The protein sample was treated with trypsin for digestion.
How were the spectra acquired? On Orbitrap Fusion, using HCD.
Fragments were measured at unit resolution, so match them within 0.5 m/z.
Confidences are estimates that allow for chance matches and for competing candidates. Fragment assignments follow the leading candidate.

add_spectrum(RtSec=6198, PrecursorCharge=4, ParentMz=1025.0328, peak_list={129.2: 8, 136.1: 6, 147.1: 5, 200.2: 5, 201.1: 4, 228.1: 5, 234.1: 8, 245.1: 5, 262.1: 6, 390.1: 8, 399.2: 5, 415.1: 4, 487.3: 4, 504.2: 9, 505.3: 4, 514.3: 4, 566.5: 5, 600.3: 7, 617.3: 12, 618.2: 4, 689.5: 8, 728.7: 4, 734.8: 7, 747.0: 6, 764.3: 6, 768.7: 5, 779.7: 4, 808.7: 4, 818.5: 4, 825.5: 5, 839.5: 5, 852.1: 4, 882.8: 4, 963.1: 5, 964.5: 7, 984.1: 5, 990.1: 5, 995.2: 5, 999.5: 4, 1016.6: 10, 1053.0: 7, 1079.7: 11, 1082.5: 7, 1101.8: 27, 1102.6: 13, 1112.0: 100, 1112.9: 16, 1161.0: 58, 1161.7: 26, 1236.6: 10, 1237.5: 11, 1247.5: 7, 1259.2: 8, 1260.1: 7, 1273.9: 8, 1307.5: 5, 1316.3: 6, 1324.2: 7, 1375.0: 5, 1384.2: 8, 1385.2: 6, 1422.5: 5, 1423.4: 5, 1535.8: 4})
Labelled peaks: 129.2 (y1-H2O); 147.1 (y1); 228.1 (y2-H2O); 234.1 (a2); 245.1 (b2-NH3); 262.1 (b2); 390.1 (b3); 487.3 (b4-NH3); 504.2 (b4); 505.3 (b4 13C); 600.3 (b5-NH3); 617.3 (b5); 618.2 (b5 13C); 689.5 (y13^2); 764.3 (b6); 1053.0 (y20^2); 1079.7 (y31^3); 1101.8 (y21^2); 1112.0 (y32^3); 1161.0 (y33^3); 1236.6 (y35^3); 1259.2 (y24^2); 1384.2 (y26^2)
Sequence: NFQNIFPPSATLHLSN[+0.9840]IPPSVAEEDLRTLFANTGGTVK
Match confidence: 60%
Could also be: NFQNIFPPSATLHLSNIPPSVAEEDLRTLFANTGGTVK isolated at M+1, 15%; something unlisted, 25%
Either deamidation, or the instrument picked a heavier isotope.
Neutral mass: 4096.102 Da